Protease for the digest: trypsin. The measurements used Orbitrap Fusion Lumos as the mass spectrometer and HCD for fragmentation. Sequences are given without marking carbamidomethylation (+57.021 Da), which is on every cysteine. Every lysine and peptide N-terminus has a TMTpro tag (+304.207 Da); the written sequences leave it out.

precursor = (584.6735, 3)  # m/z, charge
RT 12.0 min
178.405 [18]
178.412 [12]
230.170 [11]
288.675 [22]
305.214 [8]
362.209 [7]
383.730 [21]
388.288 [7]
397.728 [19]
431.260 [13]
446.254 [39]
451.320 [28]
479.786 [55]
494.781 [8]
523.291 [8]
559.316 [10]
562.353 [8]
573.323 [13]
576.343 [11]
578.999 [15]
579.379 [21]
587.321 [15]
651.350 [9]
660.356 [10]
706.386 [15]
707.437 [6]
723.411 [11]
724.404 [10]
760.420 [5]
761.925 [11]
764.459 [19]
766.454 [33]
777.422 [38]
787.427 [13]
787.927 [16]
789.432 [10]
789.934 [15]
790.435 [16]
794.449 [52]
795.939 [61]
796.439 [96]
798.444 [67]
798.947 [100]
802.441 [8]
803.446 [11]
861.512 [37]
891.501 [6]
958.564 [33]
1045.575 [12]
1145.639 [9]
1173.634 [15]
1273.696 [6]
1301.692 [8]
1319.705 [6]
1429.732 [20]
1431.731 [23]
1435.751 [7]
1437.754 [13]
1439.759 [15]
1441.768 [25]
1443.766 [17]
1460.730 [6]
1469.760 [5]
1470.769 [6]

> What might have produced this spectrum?
RDFAPPGQQK
Confidence: confident, 99%
Could also be: none in contention

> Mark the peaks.
288.675: b_2 2+, 305.214: whole tag, 362.209: b_3 2+, 397.728: b_4 2+, 431.260: y_5 2+, 446.254: b_5 2+, 451.320: y_1, 479.786: y_6 2+, 494.781: b_6 2+, 523.291: b_7 2+, 559.316: b_2-NH3, 562.353: y_2-NH3, 576.343: b_2, 578.999: precursor-NH3 3+, 579.379: y_2, 587.321: b_8 2+, 651.350: b_9 2+, 706.386: b_3-NH3, 707.437: y_3, 723.411: b_3, 764.459: y_4, 766.454: a_4, 777.422: b_4-NH3, 794.449: b_4, 861.512: y_5, 891.501: b_5, 958.564: y_6, 1045.575: b_7, 1145.639: a_8, 1173.634: b_8, 1273.696: y_9-H2O, 1301.692: b_9

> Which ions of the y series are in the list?
y1, y2, y3, y4, y5 and y6.

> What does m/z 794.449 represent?
The peak at m/z 794.449 belongs to b_4, i.e. the first 4 residues (RDFA), charge 1+.

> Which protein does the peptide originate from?
Voltage-gated monoatomic cation channel TMEM109 (TMEM109, Q9BVC6), residues 37 to 46.

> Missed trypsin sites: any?
Yes, 1; the enzyme did not cut after R1.